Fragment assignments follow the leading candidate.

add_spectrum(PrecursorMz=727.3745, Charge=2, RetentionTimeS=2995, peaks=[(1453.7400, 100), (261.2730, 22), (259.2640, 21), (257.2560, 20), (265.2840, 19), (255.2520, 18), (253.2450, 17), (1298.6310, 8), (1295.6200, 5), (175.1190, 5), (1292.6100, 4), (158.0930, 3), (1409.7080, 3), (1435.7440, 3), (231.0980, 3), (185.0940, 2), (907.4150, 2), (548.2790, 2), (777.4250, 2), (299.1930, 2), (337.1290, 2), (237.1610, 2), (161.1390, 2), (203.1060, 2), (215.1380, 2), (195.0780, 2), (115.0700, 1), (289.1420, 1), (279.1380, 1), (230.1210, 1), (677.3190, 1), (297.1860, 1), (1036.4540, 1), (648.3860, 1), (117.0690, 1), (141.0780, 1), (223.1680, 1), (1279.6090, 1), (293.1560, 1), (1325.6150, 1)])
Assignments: y1 +R (175.1190), y5 (548.2790), y6 +E (677.3190), y8 +TE (907.4150), y9 +E (1036.4540), b3 +[TMTpro]-LET (648.3860), b4 +E (777.4250), y1-NH3 (158.0930), p (1453.7400)
Call: [TMTpro]-LETEETQGSR
Conf.: good
Cleavages seen: 6 of 9; Precursor neutral mass: 1452.734 Da; Residues whose order the peaks leave open: T6-S9

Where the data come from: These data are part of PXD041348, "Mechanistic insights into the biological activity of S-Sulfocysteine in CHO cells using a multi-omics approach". Biological source: Cricetulus griseus. Enzyme: trypsin. The mass spectrometer was timsTOF Pro.